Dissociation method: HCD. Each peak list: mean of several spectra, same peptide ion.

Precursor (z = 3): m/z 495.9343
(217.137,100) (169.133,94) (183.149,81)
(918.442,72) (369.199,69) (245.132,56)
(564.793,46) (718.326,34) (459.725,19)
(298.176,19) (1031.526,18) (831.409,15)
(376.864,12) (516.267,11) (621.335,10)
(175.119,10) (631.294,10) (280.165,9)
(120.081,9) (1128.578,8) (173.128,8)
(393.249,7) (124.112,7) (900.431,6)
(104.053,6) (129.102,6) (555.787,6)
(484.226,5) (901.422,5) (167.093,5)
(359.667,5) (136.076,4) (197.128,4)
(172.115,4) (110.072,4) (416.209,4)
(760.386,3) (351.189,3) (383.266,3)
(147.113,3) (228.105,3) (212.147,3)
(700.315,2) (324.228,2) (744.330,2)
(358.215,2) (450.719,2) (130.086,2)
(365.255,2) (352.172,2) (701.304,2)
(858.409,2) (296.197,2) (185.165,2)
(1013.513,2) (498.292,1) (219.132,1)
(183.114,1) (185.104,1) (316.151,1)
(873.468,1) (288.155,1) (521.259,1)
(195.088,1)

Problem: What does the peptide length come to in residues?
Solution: Peptide length = 12 residues.

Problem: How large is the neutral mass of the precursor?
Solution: The m/z less the proton mass (1.00728), all multiplied by 3, is 1484.781 Da.

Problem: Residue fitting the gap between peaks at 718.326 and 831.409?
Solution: The two peaks differ by 113.083; this matches leucine or isoleucine (L/I), residue mass 113.084.

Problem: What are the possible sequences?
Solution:
1. LMLPISLSFDH[Carbamidomethyl]R, 0.99

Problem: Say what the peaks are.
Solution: immonium M 104.053, immonium H 110.072, immonium F 120.081, y1 175.119, y2(2+) 185.104, a2 217.137, b2 245.132, int PIS-18 280.165, int SLS 288.155, int PIS 298.176, y4(2+) 316.151, int LPI 324.228, y2-18 351.189, y2-17 352.172, b3 358.215, y5(2+) 359.667, y2 369.199, y9(3+) 376.864, y6(2+) 416.209, y7-18(2+) 450.719, y7(2+) 459.725, y3 484.226, int PISLS 498.292, y8(2+) 516.267, y9-18(2+) 555.787, y9(2+) 564.793, y10(2+) 621.335, y4 631.294, y5-18 700.315, y5-17 701.304, y5 718.326, y6 831.409, y7-18 900.431, y7-17 901.422, y7 918.442, y8-18 1013.513, y8 1031.526, y9 1128.578